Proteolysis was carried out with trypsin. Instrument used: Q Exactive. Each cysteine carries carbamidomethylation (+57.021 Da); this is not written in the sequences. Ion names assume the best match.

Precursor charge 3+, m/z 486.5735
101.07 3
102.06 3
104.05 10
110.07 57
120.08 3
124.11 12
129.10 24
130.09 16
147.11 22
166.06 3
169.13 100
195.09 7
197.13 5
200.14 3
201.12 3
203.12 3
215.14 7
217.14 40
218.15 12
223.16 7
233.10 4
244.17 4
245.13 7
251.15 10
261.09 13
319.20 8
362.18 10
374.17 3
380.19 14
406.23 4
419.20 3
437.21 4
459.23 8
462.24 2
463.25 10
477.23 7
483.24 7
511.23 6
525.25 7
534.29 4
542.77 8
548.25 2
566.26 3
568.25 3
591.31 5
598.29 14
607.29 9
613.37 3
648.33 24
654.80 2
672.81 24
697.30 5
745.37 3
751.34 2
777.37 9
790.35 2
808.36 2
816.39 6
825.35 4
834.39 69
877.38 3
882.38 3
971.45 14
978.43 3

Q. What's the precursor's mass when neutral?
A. Mass (neutral) 1456.699 Da, computed as (m/z − 1.00728) × 3.

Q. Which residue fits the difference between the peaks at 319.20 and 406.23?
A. Measured gap 87.03 versus residue mass 87.03: a match to serine (S).

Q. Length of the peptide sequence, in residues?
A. 15 residues.

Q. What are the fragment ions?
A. y1 +K (147.11), y2 +A (218.15), y3 +T (319.20), y4 +S (406.23), y5 +G (463.25), y6 +A (534.29), y7 +G (591.31), y8 +G (648.33), y9 +E (777.37), y10 +G (834.39), y11 +H (971.45), y12^2 +L (542.77), y12^3 (362.18), y13^2 +E (607.29), y14^2 +M (672.81), b2 +LM (245.13), b3 +E (374.17), y1-H2O (129.10), y1-NH3 (130.09), y2-H2O (200.14), y2-NH3 (201.12), y10-H2O (816.39), y11-H2O^2 (477.23), y13-H2O^2 (598.29), a2 (217.14), internal HG (195.09), internal LH-CO (223.16), internal ME-CO (233.10), internal LH (251.15), internal ME (261.09), internal ELH (380.19), internal ELHG (437.21), internal MELH (511.23), imm E (102.06), imm M (104.05), imm H (110.07)

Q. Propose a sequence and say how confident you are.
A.
* LMELHGEGGAGSTAK (99%)